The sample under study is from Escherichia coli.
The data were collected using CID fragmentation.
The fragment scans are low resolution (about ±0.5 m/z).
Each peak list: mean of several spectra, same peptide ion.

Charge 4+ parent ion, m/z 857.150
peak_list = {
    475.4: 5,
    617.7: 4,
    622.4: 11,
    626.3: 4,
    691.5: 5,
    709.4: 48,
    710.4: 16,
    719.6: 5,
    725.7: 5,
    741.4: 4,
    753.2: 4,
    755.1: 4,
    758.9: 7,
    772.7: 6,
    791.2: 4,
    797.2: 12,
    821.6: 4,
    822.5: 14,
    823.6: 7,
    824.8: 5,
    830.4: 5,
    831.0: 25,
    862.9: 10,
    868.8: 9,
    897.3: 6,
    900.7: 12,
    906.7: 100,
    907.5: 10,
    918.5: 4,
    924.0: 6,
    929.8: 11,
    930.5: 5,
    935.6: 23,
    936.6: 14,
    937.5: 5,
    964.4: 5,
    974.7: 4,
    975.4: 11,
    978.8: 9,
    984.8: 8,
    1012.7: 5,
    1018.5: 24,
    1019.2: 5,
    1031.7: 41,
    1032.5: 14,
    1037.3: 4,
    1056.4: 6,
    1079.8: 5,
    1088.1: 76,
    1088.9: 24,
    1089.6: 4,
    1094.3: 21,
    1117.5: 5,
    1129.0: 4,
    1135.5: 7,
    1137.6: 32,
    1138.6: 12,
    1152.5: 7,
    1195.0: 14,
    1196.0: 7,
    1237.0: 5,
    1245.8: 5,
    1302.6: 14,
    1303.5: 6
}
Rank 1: NDYDQTHTPM(ox)FHQMEGLIVDTNISFTNLK, 0.50; alternatively NDYDQTHTPMFHQM(ox)EGLIVDTNISFTNLK, 0.45
The site of the modification is ambiguous.
Source protein: Phenylalanine--tRNA ligase alpha subunit (pheS, P08312)
Residues: 196-224
Assignments (first sequence):
- y(4), 475.4
- y(5), 622.4
- y(6)-H2O, 691.5
- y(6), 709.4
- y(6) isotope, 710.4
- b(20) 3+, 797.2
- y(7), 822.5
- y(7) isotope, 823.6
- b(21) 3+, 831.0
- b(22) 3+, 868.8
- b(23) 3+, 906.7
- y(8)-H2O, 918.5
- b(24) 3+, 935.6
- b(8), 975.4
- b(25) 3+, 984.8
- b(26) 3+, 1018.5
- b(17) 2+, 1031.7
- b(18) 2+, 1088.1
- b(19) 2+, 1137.6
- b(20) 2+, 1195.0
- b(21) 2+, 1245.8
- b(22) 2+, 1302.6